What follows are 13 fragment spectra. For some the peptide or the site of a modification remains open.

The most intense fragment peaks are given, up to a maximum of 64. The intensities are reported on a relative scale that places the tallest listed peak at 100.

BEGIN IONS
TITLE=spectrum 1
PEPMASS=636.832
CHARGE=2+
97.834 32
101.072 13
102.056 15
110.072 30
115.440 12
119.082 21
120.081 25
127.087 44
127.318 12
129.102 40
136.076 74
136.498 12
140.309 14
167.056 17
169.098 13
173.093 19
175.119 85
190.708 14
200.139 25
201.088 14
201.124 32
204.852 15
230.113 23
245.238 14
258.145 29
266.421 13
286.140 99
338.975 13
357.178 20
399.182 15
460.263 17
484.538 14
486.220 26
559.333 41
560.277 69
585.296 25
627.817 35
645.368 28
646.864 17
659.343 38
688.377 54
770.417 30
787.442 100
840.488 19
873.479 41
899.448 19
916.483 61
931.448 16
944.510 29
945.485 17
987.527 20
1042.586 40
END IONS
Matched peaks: 175.12: y(1)+ | 460.26: y(3)+ | 559.33: y(4)+ | 688.38: y(5)+ | 787.44: y(6)+ | 916.48: y(7)+ | 987.53: y(8)+ | 286.14: b(3)+ | 357.18: b(4)+ | 486.22: b(5)+ | 585.30: b(6)+ | 770.42: y(6)-NH3+ | 899.45: y(7)-NH3+ | 258.15: a(3)+ | 627.82: p-H2O++ | 173.09: AE-CO internal | 201.09: AE internal | 102.06: immonium E
Suggested sequence: DGLAEVEVK(carb)NR
Assignment confidence: probable
Lower-ranked matches: none
Theoretical neutral mass: 1271.6470 Da
Intensity explained: 45%

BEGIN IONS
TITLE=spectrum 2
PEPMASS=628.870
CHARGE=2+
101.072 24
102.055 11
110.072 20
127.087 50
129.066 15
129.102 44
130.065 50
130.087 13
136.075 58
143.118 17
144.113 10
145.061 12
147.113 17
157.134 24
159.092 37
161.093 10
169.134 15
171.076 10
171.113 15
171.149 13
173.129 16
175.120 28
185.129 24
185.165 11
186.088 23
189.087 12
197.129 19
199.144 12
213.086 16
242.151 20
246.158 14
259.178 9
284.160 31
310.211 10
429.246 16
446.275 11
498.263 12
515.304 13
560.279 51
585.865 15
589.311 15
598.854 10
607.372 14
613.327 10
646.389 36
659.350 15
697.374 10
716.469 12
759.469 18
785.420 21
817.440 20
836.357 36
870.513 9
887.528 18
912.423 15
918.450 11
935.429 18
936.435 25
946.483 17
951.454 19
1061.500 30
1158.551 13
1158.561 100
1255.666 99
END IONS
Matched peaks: 147.11: y(1)+ | 446.28: y(4)+ | 646.39: y(6)+ | 759.47: y(7)+ | 887.53: y(8)+ | 185.13: b(2)+ | 242.15: b(3)+ | 498.26: b(5)+ | 129.10: y(1)-H2O+ | 130.09: y(1)-NH3+ | 429.25: y(4)-NH3+ | 870.51: y(8)-NH3+ | 157.13: a(2)+ | 101.07: immonium Q
Suggested sequence: LAGQQLSIK(carb)GAK
Assignment confidence: probable
Lower-ranked matches: none
Theoretical neutral mass: 1255.7248 Da
Intensity explained: 20%

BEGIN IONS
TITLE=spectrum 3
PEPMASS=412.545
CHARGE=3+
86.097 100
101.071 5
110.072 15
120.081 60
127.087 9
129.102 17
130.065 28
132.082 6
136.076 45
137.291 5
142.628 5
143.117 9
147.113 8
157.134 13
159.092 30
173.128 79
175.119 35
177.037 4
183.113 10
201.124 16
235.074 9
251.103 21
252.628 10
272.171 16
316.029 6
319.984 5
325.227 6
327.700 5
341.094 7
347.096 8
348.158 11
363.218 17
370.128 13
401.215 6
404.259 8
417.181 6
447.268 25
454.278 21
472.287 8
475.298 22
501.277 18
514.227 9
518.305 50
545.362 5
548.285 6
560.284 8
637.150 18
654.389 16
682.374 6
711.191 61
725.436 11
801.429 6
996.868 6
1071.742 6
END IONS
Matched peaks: 175.12: y(1)+ | 447.27: y(3)+ | 518.31: y(4)+ | 801.43: y(6)+ | 401.22: y(6)++ | 201.12: b(2)+ | 348.16: b(3)+ | 501.28: y(4)-NH3+ | 183.11: b(2)-H2O+ | 417.18: b(4)-H2O+ | 514.23: b(5)-H2O+ | 173.13: a(2)+ | 235.07: M(ox)S internal | 86.10: immonium L/I | 159.09: immonium W
Suggested sequence: SIM(ox)SPWATK(carb)R
Assignment confidence: probable
Lower-ranked matches: none
Theoretical neutral mass: 1234.6128 Da
Intensity explained: 43%

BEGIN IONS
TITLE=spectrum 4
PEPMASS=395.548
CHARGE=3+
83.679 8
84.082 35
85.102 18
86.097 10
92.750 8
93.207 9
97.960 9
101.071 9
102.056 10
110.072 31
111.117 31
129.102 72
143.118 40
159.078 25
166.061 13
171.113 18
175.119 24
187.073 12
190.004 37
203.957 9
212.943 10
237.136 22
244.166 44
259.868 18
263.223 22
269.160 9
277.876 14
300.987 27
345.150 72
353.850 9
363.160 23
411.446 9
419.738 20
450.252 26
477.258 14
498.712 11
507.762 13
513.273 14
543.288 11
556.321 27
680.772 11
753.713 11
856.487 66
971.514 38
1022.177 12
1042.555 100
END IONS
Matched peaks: 244.17: y(2)+ | 450.25: y(8)++ | 507.76: y(9)++ | 543.29: y(10)++ | 171.11: b(2)+ | 129.10: y(1)-H2O+ | 143.12: a(2)+ | 84.08: immonium K-NH3
Suggested sequence: VADSGDKPK(carb)PK
Assignment confidence: unlikely
Lower-ranked matches: VADSGDK(carb)PKPK (unlikely)

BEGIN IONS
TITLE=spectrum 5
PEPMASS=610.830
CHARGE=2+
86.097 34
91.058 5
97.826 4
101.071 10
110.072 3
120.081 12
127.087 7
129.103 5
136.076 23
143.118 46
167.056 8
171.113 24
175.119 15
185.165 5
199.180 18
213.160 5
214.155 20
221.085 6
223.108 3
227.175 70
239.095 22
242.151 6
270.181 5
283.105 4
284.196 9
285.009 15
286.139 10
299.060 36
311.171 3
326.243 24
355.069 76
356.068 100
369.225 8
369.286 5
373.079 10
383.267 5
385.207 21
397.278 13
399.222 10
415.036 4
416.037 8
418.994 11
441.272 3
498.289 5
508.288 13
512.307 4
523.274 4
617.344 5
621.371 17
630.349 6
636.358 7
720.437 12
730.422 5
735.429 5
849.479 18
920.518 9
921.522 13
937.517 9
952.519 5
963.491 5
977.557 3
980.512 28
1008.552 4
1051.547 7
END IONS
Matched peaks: 175.12: y(1)+ | 508.29: y(4)+ | 621.37: y(5)+ | 720.44: y(6)+ | 849.48: y(7)+ | 920.52: y(8)+ | 283.11: b(3)-NH3+ | 86.10: immonium L/I | 101.07: immonium Q | 136.08: immonium Y | 921.52: y(8)+ isotope
Suggested sequence: GNQAEVIGYLR as its M+1 isotope
Assignment confidence: likely
Lower-ranked matches: none

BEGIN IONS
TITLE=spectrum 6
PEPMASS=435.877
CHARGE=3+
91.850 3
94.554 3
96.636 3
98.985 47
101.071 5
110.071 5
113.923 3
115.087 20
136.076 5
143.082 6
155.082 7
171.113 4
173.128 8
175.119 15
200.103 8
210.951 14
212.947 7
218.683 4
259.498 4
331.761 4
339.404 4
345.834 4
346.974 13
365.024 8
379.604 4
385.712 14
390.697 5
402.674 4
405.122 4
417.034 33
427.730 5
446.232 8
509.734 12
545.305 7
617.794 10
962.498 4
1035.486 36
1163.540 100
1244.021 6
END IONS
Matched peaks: 175.12: y(1)+ | 1035.49: y(7)+ | 1163.54: y(9)+ | 617.79: y(10)++ | 143.08: b(2)+ | 200.10: b(3)+ | 509.73: y(7)-NH3++ | 115.09: a(2)+ | 136.08: immonium Y
Suggested sequence: AAGAPEE(cam)EYRR
Assignment confidence: unlikely
Lower-ranked matches: AAGAPEEE(cam)YRR (unlikely); AAGAPE(cam)EEYRR (unlikely)

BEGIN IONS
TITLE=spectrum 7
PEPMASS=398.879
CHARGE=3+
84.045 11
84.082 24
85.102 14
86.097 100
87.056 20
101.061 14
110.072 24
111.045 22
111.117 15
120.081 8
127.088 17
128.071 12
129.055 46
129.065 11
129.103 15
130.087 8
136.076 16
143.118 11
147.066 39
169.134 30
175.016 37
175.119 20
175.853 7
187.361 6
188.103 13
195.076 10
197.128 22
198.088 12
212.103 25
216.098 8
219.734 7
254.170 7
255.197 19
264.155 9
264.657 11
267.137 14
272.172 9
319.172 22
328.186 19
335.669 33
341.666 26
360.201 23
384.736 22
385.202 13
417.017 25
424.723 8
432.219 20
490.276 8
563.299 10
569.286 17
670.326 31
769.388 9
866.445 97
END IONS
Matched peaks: 175.12: y(1)+ | 432.22: y(3)+ | 569.29: y(4)+ | 670.33: y(5)+ | 335.67: y(5)++ | 769.39: y(6)+ | 385.20: y(6)++ | 866.45: y(7)+ | 490.28: y(8)++ | 216.10: b(2)+ | 424.72: y(7)-H2O++ | 198.09: b(2)-H2O+ | 87.06: a(1)+ | 188.10: a(2)+ | 169.13: PV-CO internal | 197.13: PV internal | 86.10: immonium L/I | 110.07: immonium H
Suggested sequence: NTIPVTHE(cam)AR
Assignment confidence: likely
Lower-ranked matches: NTIPVTH(cam)EAR (unlikely)

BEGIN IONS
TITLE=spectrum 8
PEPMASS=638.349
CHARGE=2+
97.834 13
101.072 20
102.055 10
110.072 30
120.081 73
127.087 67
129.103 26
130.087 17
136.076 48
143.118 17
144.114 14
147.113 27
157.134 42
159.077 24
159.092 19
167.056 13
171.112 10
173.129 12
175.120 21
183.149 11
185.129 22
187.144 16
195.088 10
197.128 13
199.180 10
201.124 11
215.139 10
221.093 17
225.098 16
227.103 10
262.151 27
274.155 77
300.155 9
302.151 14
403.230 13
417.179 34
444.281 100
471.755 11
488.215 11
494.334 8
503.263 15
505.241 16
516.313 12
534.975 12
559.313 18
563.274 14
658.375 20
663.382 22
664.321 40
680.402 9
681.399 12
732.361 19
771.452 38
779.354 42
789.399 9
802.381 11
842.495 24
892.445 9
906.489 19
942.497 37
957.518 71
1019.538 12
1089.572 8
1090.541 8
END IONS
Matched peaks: 147.11: y(1)+ | 444.28: y(4)+ | 559.31: y(5)+ | 658.38: y(6)+ | 771.45: y(7)+ | 842.50: y(8)+ | 957.52: y(9)+ | 505.24: b(4)+ | 129.10: y(1)-H2O+ | 130.09: y(1)-NH3+ | 302.15: b(2)-NH3+ | 417.18: b(3)-NH3+ | 488.22: b(4)-NH3+ | 144.11: a(1)+ | 300.16: DAL internal | 120.08: immonium F
Suggested sequence: K(carb)FDALVDPSLK
Assignment confidence: probable
Lower-ranked matches: none
Theoretical neutral mass: 1274.6871 Da
Intensity explained: 35%

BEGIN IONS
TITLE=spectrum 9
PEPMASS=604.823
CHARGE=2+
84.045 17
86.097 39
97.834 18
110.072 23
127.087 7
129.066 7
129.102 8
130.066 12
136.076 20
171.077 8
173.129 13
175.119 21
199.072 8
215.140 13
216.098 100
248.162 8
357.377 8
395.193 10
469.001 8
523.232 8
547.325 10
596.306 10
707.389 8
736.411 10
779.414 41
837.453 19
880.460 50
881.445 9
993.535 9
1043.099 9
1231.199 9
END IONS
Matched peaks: 175.12: y(1)+ | 779.41: y(7)+ | 880.46: y(8)+ | 993.54: y(9)+ | 216.10: b(2)+ | 199.07: b(2)-NH3+ | 596.31: p-NH3++ | 215.14: IT internal | 86.10: immonium L/I
Suggested sequence: TNITGSAK(carb)FAR
Assignment confidence: unlikely
Lower-ranked matches: none

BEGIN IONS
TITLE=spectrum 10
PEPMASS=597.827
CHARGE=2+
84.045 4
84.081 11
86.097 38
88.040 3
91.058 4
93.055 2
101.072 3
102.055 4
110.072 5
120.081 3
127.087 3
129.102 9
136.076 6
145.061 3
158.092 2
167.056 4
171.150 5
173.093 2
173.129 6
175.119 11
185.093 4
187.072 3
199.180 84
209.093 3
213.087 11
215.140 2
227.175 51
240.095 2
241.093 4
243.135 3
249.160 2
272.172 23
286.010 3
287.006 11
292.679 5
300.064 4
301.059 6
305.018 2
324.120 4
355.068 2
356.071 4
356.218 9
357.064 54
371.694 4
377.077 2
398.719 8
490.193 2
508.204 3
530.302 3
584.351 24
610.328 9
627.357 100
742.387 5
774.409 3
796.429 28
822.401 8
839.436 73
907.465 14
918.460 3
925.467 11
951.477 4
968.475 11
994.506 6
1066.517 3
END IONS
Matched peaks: 175.12: y(1)+ | 272.17: y(2)+ | 530.30: y(4)+ | 627.36: y(5)+ | 742.39: y(6)+ | 371.69: y(6)++ | 839.44: y(7)+ | 968.48: y(8)+ | 227.18: b(2)+ | 356.22: b(3)+ | 158.09: y(1)-NH3+ | 610.33: y(5)-NH3+ | 822.40: y(7)-NH3+ | 199.18: a(2)+ | 185.09: PS internal | 213.09: PD internal | 215.14: IE-CO internal | 243.14: IE internal | 84.05: immonium E-H2O | 86.10: immonium L/I | 88.04: immonium D | 102.06: immonium E
Suggested sequence: LIEPDPSK(carb)PR
Assignment confidence: probable
Lower-ranked matches: none
Theoretical neutral mass: 1193.6404 Da
Intensity explained: 62%

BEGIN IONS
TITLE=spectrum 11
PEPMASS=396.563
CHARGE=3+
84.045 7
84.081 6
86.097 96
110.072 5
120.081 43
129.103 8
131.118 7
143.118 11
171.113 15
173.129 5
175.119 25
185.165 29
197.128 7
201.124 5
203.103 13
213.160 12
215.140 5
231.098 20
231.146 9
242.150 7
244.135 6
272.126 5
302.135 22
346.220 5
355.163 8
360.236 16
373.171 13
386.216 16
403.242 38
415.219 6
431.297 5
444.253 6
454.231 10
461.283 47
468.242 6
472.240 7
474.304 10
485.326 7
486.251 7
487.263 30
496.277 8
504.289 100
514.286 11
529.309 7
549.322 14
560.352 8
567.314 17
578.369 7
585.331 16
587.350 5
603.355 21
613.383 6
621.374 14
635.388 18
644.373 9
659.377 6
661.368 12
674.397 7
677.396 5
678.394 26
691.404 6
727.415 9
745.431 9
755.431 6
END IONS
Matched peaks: 175.12: y(1)+ | 346.22: y(2)+ | 403.24: y(3)+ | 504.29: y(4)+ | 603.36: y(5)+ | 674.40: y(6)+ | 745.43: y(7)+ | 213.16: b(2)+ | 514.29: b(5)+ | 585.33: b(6)+ | 386.22: y(3)-NH3+ | 487.26: y(4)-NH3+ | 244.14: y(4)-NH3++ | 727.42: y(7)-H2O+ | 496.28: b(5)-H2O+ | 567.31: b(6)-H2O+ | 185.17: a(2)+ | 143.12: AV-CO internal | 171.11: AV internal | 173.13: VT-CO internal | 197.13: LT-H2O internal | 201.12: VT internal | 203.10: TE-CO internal | 215.14: LT internal | 231.10: TE internal | 242.15: AAV internal | 272.13: EAA internal | 302.14: TEA internal | 373.17: TEAA internal | 415.22: LTEA internal | 84.05: immonium E-H2O | 86.10: immonium L/I
Suggested sequence: VLTEAAVTGK(carb)R
Assignment confidence: probable
Lower-ranked matches: none
Theoretical neutral mass: 1186.6670 Da
Intensity explained: 62%

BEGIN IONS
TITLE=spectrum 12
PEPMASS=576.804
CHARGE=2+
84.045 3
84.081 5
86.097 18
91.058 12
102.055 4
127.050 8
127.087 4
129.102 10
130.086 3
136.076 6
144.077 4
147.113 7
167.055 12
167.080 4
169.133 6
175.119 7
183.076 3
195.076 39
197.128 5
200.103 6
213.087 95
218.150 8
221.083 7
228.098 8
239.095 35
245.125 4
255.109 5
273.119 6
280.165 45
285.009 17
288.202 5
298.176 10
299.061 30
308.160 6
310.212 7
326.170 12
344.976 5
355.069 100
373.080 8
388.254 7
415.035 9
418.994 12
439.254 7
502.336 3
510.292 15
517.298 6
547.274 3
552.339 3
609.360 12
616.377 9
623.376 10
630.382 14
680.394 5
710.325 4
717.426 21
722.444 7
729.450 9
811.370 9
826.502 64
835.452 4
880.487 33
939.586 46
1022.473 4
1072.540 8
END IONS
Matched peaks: 175.12: y(1)+ | 288.20: y(2)+ | 502.34: y(4)+ | 616.38: y(5)+ | 717.43: y(6)+ | 880.49: y(7)+ | 273.12: b(2)+ | 255.11: b(2)-H2O+ | 144.08: a(1)+ | 245.13: a(2)+ | 86.10: immonium L/I | 136.08: immonium Y
Suggested sequence: (cam)-NTYTNTLLR
Assignment confidence: unlikely
Lower-ranked matches: none

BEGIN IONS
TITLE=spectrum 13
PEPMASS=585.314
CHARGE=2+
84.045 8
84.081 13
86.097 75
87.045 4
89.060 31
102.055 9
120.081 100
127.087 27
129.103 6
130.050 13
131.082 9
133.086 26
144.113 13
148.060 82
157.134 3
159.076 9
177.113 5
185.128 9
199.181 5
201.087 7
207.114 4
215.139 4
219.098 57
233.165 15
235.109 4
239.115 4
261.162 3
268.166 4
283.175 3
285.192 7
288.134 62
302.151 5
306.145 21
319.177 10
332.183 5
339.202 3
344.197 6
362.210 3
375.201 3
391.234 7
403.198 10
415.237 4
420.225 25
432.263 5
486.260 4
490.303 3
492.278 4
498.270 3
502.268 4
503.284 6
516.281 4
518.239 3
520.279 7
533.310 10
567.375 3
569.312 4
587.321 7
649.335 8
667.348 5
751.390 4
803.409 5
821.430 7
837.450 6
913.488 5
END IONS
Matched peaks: 148.06: y(1)+ | 219.10: y(2)+ | 332.18: y(3)+ | 503.28: y(4)+ | 751.39: y(6)+ | 159.08: b(2)+ | 306.15: b(3)+ | 520.28: b(5)+ | 667.35: b(6)+ | 130.05: y(1)-H2O+ | 201.09: y(2)-H2O+ | 486.26: y(4)-NH3+ | 288.13: b(3)-H2O+ | 502.27: b(5)-H2O+ | 649.34: b(6)-H2O+ | 821.43: b(7)-NH3+ | 131.08: a(2)+ | 157.13: LA-CO internal | 185.13: LA internal | 207.11: SF-CO internal | 215.14: IT internal | 233.17: FI-CO internal | 235.11: SF internal | 261.16: FI internal | 285.19: K(carb)L internal | 319.18: FK(carb) internal | 344.20: FIT-H2O internal | 362.21: FIT internal | 420.23: TFK(carb) internal | 432.26: FK(carb)L internal | 533.31: ITFK(carb) internal | 84.05: immonium E-H2O | 86.10: immonium L/I | 102.06: immonium E | 120.08: immonium F
Suggested sequence: ASFITFK(carb)LAE
Assignment confidence: probable
Lower-ranked matches: none
Theoretical neutral mass: 1168.6128 Da
Intensity explained: 73%

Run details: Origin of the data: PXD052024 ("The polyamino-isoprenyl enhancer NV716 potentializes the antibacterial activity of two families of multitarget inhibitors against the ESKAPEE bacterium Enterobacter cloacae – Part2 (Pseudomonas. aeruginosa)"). Material from Pseudomonas aeruginosa BWHPSA046 was analysed. Proteolysis: trypsin. Measurements were performed with Q Exactive Plus as the instrument. Where isotope peaks gave a fragment's charge, it was converted to its singly charged m/z.